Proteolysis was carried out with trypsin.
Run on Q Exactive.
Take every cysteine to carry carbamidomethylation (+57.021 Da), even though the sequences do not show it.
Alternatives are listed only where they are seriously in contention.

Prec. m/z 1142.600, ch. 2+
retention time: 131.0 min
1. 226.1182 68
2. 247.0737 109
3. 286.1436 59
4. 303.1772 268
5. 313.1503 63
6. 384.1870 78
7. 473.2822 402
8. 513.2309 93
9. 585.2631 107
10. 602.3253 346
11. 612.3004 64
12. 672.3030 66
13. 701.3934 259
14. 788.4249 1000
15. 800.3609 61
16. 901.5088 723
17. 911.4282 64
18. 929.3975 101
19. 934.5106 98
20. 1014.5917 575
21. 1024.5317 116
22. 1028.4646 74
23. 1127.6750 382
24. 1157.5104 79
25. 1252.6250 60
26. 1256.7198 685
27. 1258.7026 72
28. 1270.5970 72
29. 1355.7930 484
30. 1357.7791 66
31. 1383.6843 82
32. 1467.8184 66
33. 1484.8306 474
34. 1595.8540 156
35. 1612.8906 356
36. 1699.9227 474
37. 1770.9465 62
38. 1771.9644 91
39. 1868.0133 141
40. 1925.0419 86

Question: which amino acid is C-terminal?
Q = glutamine.

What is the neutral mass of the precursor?
Take the m/z, subtract 1.00728, multiply what remains by 2, and you get 2283.185 Da.

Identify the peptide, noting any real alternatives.
MDLGPASQEVELLLSVEGIRQ [99%]

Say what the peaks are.
int. GPA (226.1182); b2 (247.0737); y2 (303.1772); int. GPAS (313.1503); int. PASQ (384.1870); y4 (473.2822); int. PASQE (513.2309); b6 (585.2631); y5 (602.3253); int. PASQEV (612.3004); b7 (672.3030); y6 (701.3934); y7 (788.4249); b8 (800.3609); y8 (901.5088); b9 (929.3975); y17 2+ (934.5106); y9 (1014.5917); b10 (1028.4646); y10 (1127.6750); b11 (1157.5104); y11 (1256.7198); b12 (1270.5970); y12 (1355.7930); b13 (1383.6843); y13-NH3 (1467.8184); y13 (1484.8306); y14-NH3 (1595.8540); y14 (1612.8906); y15 (1699.9227); y16 (1770.9465); y16 isotope (1771.9644); y17 (1868.0133); y18 (1925.0419)

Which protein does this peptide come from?
UPF0312 protein PA0423 (PA0423, Q9I690), residues 171 to 191.

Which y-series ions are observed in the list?
y2, y4, y5, y6, y7, y8, y9, y10, y11, y12, y13, y14, y15, y16, y17 and y18.

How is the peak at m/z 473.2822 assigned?
The identity of the m/z 473.2822 peak is y4: the last 4 residues (GIRQ), charge 1+.

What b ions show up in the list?
b2, b6, b7, b8, b9, b10, b11, b12 and b13.